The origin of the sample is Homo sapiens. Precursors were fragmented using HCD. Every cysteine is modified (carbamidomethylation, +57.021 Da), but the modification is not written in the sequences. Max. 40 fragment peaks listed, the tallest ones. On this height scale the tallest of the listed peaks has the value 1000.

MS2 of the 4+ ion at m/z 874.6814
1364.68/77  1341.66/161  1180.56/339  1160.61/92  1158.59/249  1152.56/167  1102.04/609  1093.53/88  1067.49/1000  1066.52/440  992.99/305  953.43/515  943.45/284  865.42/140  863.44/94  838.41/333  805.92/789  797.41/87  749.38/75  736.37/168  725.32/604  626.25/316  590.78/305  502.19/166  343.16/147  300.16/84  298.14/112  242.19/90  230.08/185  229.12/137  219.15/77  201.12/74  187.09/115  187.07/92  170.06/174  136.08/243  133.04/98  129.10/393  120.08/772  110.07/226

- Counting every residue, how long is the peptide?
  Its length is 29 residues.

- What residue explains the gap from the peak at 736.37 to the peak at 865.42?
  The peaks are 129.05 apart, matching glutamate (E) with residue mass 129.04.

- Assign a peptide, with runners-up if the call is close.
  (pyro)-QNRDEVLDNLLAFVCDIRPEIHENYRING 99%

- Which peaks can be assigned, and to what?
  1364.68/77 [b12]  1341.66/161 [y11]  1180.56/339 [b10]  1160.61/92 [?]  1158.59/249 [y19 2+]  1152.56/167 [a10]  1102.04/609 [y18 2+]  1093.53/88 [y18-NH3 2+]  1067.49/1000 [b9]  1066.52/440 [y17 2+]  992.99/305 [y16 2+]  953.43/515 [b8]  943.45/284 [b16 2+]  865.42/140 [y7]  863.44/94 [y14 2+]  838.41/333 [b7]  805.92/789 [?]  797.41/87 [?]  749.38/75 [y12 2+]  736.37/168 [y6]  725.32/604 [b6]  626.25/316 [b5]  590.78/305 [b10 2+]  502.19/166 [?]  343.16/147 [internal LDN]  300.16/84 [?]  298.14/112 [?]  242.19/90 [?]  230.08/185 [internal DN]  229.12/137 [internal EV]  219.15/77 [?]  201.12/74 [internal EV-CO]  187.09/115 [?]  187.07/92 [?]  170.06/174 [?]  136.08/243 [imm(Y)]  133.04/98 [imm(C(cam))]  129.10/393 [?]  120.08/772 [imm(F)]  110.07/226 [imm(H)]

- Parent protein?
  V-type proton ATPase subunit G 1 (ATP6V1G1, O75348), residues 90 to 118.

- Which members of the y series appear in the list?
  y6, y7, y11, y12, y14, y16, y17, y18 and y19.

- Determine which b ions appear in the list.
  b5, b6, b7, b8, b9, b10, b12 and b16.